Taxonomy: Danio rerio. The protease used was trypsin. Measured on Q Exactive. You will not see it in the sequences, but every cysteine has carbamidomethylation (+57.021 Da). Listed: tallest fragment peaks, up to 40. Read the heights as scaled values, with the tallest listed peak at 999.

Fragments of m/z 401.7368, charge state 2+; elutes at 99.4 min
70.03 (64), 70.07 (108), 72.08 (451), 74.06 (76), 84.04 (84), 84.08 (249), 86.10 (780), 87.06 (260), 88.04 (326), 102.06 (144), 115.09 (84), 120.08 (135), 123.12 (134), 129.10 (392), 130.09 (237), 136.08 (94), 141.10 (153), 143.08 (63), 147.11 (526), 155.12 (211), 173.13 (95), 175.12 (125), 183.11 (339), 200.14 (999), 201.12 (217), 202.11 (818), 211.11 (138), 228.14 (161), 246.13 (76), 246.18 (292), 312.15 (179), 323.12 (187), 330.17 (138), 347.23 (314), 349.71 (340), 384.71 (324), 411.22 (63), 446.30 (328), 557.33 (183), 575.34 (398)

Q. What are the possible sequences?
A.
#1 NLEVTVK - 98%

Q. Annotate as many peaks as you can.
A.
y1 +K: 147.11
y2 +V: 246.18
y3 +T: 347.23
y4 +V: 446.30
y5 +E: 575.34
b2 +NL: 228.14
y1-H2O: 129.10
y1-NH3: 130.09
y5-H2O: 557.33
b2-NH3: 211.11
a1: 87.06
a2: 200.14
VT-CO internal: 173.13
VT-H2O internal: 183.11
VT internal: 201.12
EVT-H2O internal: 312.15
EVT internal: 330.17
imm(V): 72.08
imm(T): 74.06
imm(E-H2O): 84.04
imm(K-NH3): 84.08
imm(L/I): 86.10
imm(E): 102.06

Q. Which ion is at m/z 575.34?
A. mz=575.34; ion=y5; description=the last 5 residues (EVTVK), charge 1+

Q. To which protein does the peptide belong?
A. Myosin heavy chain, fast skeletal muscle (zgc:66156, A0AB32TF38), residues 1788 to 1794 (shared; other genes: 7).

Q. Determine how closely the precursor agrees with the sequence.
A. Compared with the calculated m/z (401.7371), the error amounts to -0.7 ppm.

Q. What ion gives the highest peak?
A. m/z 200.14 = a2; the first 2 residues (NL), charge 1+, minus CO.